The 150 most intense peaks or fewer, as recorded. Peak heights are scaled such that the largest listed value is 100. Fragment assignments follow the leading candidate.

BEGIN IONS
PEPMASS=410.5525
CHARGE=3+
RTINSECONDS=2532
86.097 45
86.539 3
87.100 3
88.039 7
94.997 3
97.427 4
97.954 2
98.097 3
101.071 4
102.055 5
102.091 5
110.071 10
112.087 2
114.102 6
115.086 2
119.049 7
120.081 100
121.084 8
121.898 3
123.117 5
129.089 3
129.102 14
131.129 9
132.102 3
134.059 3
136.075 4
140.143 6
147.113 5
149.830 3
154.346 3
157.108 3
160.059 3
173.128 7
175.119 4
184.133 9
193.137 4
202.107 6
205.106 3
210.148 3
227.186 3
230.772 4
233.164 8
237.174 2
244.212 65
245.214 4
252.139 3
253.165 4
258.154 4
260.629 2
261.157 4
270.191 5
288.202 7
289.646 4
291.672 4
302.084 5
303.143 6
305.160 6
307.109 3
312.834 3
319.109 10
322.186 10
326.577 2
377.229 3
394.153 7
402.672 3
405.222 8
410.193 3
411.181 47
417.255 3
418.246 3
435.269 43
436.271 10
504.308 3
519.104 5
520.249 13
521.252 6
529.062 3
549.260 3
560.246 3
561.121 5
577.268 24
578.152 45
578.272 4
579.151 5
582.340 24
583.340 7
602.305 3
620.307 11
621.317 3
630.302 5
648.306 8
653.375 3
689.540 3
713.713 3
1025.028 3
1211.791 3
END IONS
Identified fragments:
86.097 → imm(L/I)
87.100 → imm(L/I) iso1
88.039 → imm(D)
112.087 → imm(R-NH3)
120.081 → imm(F)
121.084 → imm(F) iso1
233.164 → int. FL-CO
258.154 → b2
260.629 → b4(2+)
261.157 → int. FL
270.191 → int. LR
291.672 → y4(2+)
305.160 → y2-NH3
322.186 → y2
377.229 → a3
405.222 → b3
418.246 → y3-NH3
435.269 → y3
436.271 → y3 iso1
520.249 → b4
521.252 → b4 iso1
560.246 → b5-NH3
577.268 → b5
578.272 → b5 iso1
582.340 → y4
583.340 → y4 iso1
620.307 → a6
630.302 → b6-H2O
648.306 → b6
653.375 → y5
Suggested sequence: RTFDGAFLRF
How sure: 99%
Chemical formula: C58H84N16O14
Monoisotopic mass: 1228.6353 Da
Bonds covered: 7 of 9
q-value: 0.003
Protein: Alpha-tectorin (TECTA, O75443)
Position in protein: 1496-1505
Observed mass: 1228.636 Da

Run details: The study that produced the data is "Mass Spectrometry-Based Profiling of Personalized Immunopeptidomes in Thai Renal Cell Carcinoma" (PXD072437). Species of origin: Homo sapiens. Sample conditions: material: kidney tumour tissue; clinical group: renal cell carcinoma; extract: HLA class I immunopeptides (W6/32 immunoprecipitation); fraction: 7. Protease digestion: not performed. Spectrometer: Q Exactive HF.